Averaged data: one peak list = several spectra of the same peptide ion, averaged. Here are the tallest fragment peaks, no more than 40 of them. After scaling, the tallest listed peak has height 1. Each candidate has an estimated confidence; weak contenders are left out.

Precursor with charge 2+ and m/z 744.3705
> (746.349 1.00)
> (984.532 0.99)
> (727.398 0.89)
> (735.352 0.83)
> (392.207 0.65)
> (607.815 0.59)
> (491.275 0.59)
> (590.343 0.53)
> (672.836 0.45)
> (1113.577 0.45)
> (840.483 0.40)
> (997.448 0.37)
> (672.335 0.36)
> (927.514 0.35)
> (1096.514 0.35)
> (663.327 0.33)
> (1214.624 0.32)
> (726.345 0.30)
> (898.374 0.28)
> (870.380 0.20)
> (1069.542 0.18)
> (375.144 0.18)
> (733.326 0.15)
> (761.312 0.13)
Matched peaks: 375.14 b4, 392.21 y4, 491.28 y5, 590.34 y6, 607.82 y12^2, 663.33 y13-H2O^2, 672.34 y13^2, 672.84 y13^2+i, 727.40 y7, 733.33 a8, 735.35 precursor-H2O^2, 761.31 b8, 840.48 y8, 870.38 a9, 898.37 b9, 927.51 y9, 984.53 y10, 997.45 b10, 1096.51 b11, 1113.58 y11, 1214.62 y12
Sequence: GSETEGSLHVVTGSK
Certainty: 99%
Runners-up: none close
Chemical formula: C61H102N18O25
Monoisotopic mass: 1486.7264 Da
Share of listed intensity explained: 86%
Cleavages seen: 10 of 14

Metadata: Biological source: Zea mays. These are CID spectra.